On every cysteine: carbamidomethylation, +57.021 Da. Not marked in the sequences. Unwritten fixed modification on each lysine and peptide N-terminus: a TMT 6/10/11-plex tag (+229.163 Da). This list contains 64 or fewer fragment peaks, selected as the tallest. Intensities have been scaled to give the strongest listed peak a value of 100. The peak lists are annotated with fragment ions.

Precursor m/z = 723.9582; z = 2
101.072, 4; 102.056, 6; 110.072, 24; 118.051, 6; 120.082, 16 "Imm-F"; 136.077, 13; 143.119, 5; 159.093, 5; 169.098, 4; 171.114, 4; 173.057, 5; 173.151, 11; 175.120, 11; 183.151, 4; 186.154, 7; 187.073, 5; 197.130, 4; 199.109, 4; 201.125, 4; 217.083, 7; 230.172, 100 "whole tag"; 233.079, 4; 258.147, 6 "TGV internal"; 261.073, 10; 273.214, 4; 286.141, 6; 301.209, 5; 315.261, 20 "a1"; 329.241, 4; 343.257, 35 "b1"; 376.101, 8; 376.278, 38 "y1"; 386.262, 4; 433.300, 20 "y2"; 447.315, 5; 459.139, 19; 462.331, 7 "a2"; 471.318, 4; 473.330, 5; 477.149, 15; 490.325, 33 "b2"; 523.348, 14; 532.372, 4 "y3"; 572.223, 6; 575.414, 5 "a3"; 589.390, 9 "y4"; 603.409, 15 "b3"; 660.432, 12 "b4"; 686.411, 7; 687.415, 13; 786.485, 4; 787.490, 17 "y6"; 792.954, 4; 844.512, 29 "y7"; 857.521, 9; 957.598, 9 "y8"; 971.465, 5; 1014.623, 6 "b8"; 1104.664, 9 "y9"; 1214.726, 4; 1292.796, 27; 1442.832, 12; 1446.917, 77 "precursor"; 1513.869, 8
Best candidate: LFLGPTGVGK (confidence 0.99)
Error: +0.5 ppm | Cleavages seen: 8 of 9 | Termini: one end was not made by the enzyme | Residues the ladder does not order: P5-T6

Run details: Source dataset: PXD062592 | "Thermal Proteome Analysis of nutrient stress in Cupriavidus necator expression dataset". Material from Cupriavidus necator H16 was analysed. Sample conditions: strain: H16; material: cells. Protease for the digest: trypsin. Mass spectrometer used: Q Exactive. Charge deconvolution was applied to those fragments whose charge was readable.